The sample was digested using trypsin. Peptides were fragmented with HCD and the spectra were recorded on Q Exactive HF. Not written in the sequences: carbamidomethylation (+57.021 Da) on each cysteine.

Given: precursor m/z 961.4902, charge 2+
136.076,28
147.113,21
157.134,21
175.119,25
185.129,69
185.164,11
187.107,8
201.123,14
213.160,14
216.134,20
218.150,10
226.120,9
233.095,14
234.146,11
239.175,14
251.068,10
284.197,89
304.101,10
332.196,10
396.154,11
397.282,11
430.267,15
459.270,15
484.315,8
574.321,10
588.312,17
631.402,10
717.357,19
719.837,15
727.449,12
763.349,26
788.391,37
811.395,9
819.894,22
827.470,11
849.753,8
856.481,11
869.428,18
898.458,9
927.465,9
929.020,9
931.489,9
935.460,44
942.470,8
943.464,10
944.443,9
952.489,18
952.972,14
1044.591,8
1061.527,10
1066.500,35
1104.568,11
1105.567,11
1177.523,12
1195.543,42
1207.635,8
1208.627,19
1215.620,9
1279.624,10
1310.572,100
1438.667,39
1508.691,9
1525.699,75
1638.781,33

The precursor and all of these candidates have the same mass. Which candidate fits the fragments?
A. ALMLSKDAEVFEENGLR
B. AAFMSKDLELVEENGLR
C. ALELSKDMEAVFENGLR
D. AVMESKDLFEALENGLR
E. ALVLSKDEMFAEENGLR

Best fit: E
Matched b and y ion counts: 6 for A, 4 for B, 5 for C, 3 for D and 21 for E.

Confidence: almost certain, 99%
What each peak is: a2 157.134 | y1 175.119 | b2 185.129 | LV-CO internal 185.164 | LS internal 201.123 | LV internal 213.160 | SK internal 216.134 | b3 284.197 | b4 397.282 | y4 459.270 | b5 484.315 | y5 588.312 | y6 717.357 | y12++ 719.837 | y13++ 763.349 | y7 788.391 | y14++ 819.894 | b8 856.481 | y15++ 869.428 | y8 935.460 | precursor-H2O++ 952.489 | precursor-NH3++ 952.972 | y9 1066.500 | y10-H2O 1177.523 | y10 1195.543 | y11 1310.572 | y12 1438.667 | y13 1525.699 | y14 1638.781